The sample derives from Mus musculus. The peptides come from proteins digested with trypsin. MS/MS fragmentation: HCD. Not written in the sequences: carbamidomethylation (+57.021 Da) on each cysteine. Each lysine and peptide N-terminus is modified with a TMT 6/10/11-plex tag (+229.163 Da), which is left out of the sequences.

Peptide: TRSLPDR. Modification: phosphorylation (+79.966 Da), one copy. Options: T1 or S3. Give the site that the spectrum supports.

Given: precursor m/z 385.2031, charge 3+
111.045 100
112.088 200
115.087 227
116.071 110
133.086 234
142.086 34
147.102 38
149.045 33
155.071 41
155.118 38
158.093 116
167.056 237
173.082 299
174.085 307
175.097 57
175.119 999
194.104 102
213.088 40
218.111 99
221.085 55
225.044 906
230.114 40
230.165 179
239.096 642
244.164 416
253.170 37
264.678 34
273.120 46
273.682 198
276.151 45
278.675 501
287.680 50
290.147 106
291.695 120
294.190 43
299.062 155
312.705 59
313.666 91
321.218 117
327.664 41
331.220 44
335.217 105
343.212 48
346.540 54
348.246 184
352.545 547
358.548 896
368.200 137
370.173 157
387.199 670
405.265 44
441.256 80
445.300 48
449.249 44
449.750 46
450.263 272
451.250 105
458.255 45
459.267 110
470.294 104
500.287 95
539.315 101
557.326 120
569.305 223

Assigned site S3: TRS[+79.9663]LPDR. A fit to b2(2+) at 244.164 and b1 at 331.220 is obtained with S3 and not with T1.

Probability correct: 99%
What each peak is: {"y1": 175.119, "y2": 290.147, "y3": 387.199, "y3(2+)": 194.104, "y4": 500.287, "b1": 331.220, "b2(2+)": 244.164, "b3(2+)": 327.664, "y1-17": 158.093, "y2-17": 273.120, "y3-17": 370.173, "y5-98": 569.305, "b2-17": 470.294, "b3-98(2+)": 278.675, "b4-98(2+)": 335.217, "b6-98(2+)": 441.256, "parent-98(3+)": 352.545, "Imm-R-17": 112.088}